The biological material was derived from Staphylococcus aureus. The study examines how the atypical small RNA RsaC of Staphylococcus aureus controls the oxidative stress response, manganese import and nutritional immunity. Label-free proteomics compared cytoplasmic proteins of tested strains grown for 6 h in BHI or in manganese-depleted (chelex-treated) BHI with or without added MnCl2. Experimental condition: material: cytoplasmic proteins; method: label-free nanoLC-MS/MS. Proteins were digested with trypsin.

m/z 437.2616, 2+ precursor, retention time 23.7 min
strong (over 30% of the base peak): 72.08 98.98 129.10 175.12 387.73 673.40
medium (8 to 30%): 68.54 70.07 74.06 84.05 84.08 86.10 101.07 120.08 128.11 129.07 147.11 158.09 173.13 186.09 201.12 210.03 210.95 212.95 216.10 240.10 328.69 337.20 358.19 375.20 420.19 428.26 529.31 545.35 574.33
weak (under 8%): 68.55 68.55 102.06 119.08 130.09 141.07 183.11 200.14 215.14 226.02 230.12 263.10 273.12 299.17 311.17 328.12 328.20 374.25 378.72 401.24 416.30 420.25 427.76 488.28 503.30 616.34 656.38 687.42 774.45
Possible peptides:
  VTQELRK (firm)
Modifications: none | Formula: C37H68N12O12 | Monoisotopic mass: 872.5080 Da | Share of listed intensity explained: 47% | Backbone bonds with an ion: 5 of 6 | Observed mass: 872.509 Da | Order not shown by the fragments: L5-R6
Fragment assignments: 72.08 imm. V, 129.10 y1-H2O+, 387.73 y6++, 673.40 y5+, 173.13 a2+, 86.10 imm. L/I, 545.35 y4+, 84.08 imm. K-NH3, 101.07 imm. Q, 147.11 y1+, 201.12 b2+, 74.06 imm. T, 84.05 imm. E-H2O, 328.69 y5-NH3++, 428.26 precursor-H2O++, 337.20 y5++, 102.06 imm. E, 416.30 y3+, 774.45 y6+, 183.11 b2-H2O+, 328.20 y5-H2O++, 656.38 y5-NH3+, 130.09 y1-NH3+, 311.17 b3-H2O+, 378.72 y6-H2O++